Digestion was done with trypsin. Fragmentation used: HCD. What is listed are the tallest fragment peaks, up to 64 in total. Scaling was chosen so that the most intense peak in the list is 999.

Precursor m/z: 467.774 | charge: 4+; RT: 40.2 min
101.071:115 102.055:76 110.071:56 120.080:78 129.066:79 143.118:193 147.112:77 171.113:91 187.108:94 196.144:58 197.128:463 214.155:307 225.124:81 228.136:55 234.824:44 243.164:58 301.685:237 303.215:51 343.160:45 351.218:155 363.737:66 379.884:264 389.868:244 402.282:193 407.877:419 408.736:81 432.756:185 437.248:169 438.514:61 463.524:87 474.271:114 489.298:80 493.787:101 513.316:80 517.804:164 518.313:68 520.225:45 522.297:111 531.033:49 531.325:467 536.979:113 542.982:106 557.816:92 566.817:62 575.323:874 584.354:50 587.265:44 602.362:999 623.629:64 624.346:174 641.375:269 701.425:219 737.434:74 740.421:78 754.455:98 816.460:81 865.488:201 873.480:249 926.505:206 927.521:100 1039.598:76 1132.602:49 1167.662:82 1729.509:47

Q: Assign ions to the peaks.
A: a1 (101.071), imm E (102.055), internal-AG (129.066), internal-GL-28 (143.118), y1 (147.112), internal-GL (171.113), internal-SV (187.108), a2 (214.155), b2-17 (225.124), internal-GLG (228.136), y5^2 (301.685), y2 (303.215), internal-GLGD (343.160), y6^2 (351.218), y3 (402.282), y7^2 (408.736), b9-18^2 (432.756), y8^2 (437.248), prec-17^4 (463.524), b10-18^2 (489.298), y9^2 (493.787), y4-18 (513.316), b11-18^2 (517.804), y10^2 (522.297), y4 (531.325), y16^3 (542.982), y11^2 (557.816), b12-18^2 (575.323), b5 (584.354), y5 (602.362), b6-17 (624.346), b6 (641.375), y6 (701.425), b7-17 (737.434), b7 (754.455), y7 (816.460), b9-17 (865.488), y8 (873.480), b12 (1167.662)

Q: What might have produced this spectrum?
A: QISVRGLAGLGDVAEVRK (confidence 0.99)

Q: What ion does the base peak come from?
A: The ion observed at m/z 602.362 is y5. It represents the last 5 residues (AEVRK), charge 1+.

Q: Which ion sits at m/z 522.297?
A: For m/z 522.297, the assignment is y10^2: the last 10 residues (GLGDVAEVRK), charge 2+.